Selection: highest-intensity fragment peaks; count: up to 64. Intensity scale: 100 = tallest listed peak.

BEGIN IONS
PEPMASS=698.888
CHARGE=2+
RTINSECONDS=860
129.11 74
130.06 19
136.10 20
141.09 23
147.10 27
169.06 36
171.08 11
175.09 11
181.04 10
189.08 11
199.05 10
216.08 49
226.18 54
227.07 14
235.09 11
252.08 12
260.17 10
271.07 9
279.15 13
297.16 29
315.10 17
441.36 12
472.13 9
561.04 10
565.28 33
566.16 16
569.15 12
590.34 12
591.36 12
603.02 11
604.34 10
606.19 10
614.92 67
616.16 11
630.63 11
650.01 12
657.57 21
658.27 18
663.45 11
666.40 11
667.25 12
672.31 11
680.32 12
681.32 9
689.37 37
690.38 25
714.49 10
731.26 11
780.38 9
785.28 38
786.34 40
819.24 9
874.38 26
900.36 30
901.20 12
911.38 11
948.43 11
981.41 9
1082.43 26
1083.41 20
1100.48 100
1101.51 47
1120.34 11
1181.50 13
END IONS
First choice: APKPEPESSLTLK, 99%
PTMs: none
Molecular formula: C62H105N15O21
Calculated mass: 1395.7609 Da
Bond coverage: 6 of 12
Organism: Drosophila melanogaster
Assignments: y10 (1100.48) | y1-H2O (129.11) | y11(2+) (614.92) | y10 13C (1101.51) | b2 (169.06) | b3 (297.16) | y1 (147.10) | y8 (874.38) | a2 (141.09) | b3-H2O (279.15) | y12(2+) (663.45) | b7-H2O (731.26) | y2 (260.17)

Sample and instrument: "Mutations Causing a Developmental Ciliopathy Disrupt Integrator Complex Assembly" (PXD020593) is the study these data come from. Species in the dataset: Drosophila melanogaster and Homo sapiens. Sample details: strain: S2. The digesting enzyme was trypsin. Spectra were acquired on Orbitrap Fusion. Fragment tolerance: 0.5 m/z.